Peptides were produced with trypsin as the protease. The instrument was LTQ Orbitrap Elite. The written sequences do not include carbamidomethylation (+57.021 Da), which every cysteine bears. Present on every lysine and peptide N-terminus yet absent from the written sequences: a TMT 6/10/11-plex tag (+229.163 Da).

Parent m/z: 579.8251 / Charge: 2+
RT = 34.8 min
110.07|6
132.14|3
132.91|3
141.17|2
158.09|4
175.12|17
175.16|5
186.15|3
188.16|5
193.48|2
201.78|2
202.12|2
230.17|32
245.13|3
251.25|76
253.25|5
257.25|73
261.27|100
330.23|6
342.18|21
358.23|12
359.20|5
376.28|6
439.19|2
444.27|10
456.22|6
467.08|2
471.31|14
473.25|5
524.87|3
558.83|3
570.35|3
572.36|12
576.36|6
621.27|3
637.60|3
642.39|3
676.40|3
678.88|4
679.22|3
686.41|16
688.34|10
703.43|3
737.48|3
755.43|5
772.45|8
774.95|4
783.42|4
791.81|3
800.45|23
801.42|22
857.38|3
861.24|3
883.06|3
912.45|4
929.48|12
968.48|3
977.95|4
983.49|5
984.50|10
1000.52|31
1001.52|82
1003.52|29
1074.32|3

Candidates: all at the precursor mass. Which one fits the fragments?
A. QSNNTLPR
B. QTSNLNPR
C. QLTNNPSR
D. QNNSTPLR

Option C. The matched b and y ions number 3 for A, 3 for B, 10 for C and 3 for D.

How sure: very high, 98%
Marked peaks: 230.17 (whole tag), 800.45 (b5), 801.42 (y7), 342.18 (y3-NH3), 175.12 (y1), 686.41 (b4), 471.31 (b2), 572.36 (b3), 358.23 (b1), 688.34 (y6), 772.45 (a5), 330.23 (a1), 456.22 (y4-NH3), 359.20 (y3), 473.25 (y4), 783.42 (b5-NH3), 158.09 (y1-NH3), 245.13 (y2-NH3)